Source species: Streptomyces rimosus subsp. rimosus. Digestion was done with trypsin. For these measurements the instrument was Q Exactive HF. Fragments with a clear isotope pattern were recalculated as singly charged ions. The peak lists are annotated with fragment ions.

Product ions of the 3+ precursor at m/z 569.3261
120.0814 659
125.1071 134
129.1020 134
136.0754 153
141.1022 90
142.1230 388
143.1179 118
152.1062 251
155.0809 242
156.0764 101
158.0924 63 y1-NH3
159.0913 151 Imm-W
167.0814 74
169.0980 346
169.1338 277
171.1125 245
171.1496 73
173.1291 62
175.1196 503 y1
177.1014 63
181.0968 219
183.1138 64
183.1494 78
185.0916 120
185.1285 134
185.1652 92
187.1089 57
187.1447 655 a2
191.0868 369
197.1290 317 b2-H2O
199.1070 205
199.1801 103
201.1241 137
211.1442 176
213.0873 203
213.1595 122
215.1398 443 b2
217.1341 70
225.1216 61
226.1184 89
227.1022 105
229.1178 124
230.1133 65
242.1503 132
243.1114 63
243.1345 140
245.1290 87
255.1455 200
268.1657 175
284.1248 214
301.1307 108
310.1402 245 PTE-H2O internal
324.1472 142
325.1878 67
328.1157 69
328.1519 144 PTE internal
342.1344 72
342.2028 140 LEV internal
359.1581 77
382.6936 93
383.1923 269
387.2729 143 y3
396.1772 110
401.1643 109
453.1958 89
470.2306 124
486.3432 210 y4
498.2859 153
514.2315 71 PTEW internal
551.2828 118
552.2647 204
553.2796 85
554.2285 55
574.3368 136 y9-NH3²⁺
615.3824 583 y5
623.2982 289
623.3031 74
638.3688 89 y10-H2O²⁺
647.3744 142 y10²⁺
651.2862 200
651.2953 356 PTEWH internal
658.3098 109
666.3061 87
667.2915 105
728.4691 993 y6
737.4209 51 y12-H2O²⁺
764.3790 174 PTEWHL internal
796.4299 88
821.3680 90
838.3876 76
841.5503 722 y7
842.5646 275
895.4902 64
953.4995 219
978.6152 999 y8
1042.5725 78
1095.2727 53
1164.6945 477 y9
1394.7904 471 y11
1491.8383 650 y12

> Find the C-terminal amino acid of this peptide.
Arginine [R].

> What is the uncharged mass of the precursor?
1704.956 Da, calculated as (m/z − 1.00728) × 3.

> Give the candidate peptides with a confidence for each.
LTPTEWHLLEVLVR
ID confidence: confident, 99%

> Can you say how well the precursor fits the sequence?
The calculated value is m/z 569.3260, and the resulting error is +0.1 ppm.

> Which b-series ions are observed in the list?
b2.

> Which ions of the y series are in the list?
y1, y3, y4, y5, y6, y7, y8, y9, y10, y11 and y12.

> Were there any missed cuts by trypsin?
Count: 0.